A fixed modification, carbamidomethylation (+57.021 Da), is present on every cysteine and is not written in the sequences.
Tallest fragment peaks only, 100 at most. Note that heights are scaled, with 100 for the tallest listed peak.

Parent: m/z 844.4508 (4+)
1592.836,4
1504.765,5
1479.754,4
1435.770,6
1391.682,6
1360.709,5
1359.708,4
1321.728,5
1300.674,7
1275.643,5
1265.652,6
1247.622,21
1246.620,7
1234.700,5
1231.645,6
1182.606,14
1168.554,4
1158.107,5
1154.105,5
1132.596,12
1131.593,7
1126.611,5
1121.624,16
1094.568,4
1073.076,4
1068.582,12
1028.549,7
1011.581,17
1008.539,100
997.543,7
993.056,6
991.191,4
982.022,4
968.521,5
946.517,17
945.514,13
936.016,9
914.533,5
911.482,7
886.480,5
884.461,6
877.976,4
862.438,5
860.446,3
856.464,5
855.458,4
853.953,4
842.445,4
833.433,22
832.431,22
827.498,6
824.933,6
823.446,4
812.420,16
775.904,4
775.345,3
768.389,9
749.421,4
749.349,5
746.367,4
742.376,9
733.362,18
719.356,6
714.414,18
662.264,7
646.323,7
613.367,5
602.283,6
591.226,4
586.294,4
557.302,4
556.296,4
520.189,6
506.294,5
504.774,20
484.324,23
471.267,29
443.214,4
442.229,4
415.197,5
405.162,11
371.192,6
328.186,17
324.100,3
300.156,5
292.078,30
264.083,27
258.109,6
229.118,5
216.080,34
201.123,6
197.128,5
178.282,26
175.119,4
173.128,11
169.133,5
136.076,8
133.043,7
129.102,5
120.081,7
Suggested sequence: SLSLFHAQLAYCIVQFLEKDPSLTEPVIR (0.99)
Modifications: only the fixed ones
Molecular formula: C155H244N38O44S
Calculated mass: 3373.7744 Da
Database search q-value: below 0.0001
Organism: Homo sapiens
Neutral mass: 3373.774 Da
Matched peaks:
Imm-F	120.081
Imm-C(cam)	133.043
Imm-Y	136.076
a2	173.128
y1	175.119
b2	201.123
y4	484.324
y9 2+	506.294
y5	613.367
y6	714.414
y7	827.498
a8	856.464
y15-NH3 2+	877.976
b8	884.461
y15 2+	886.480
y8	914.533
y16 2+	936.016
b9	997.543
y9	1011.581
b10	1068.582
y10	1126.611
y19 2+	1154.105
b20 2+	1182.606
b11	1231.645
b22-H2O 2+	1265.652
b12	1391.682
b13	1504.765

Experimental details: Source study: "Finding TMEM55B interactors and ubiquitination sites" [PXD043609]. Sample origin: Homo sapiens. Sample details: strain: U2OS; material: cells; genotype: overexpression of TMEM55B-GFP; extract: GFP immunoprecipitation, gel bands. The digest was prepared with trypsin. The measurements used Orbitrap Fusion Lumos as the mass spectrometer and HCD for fragmentation.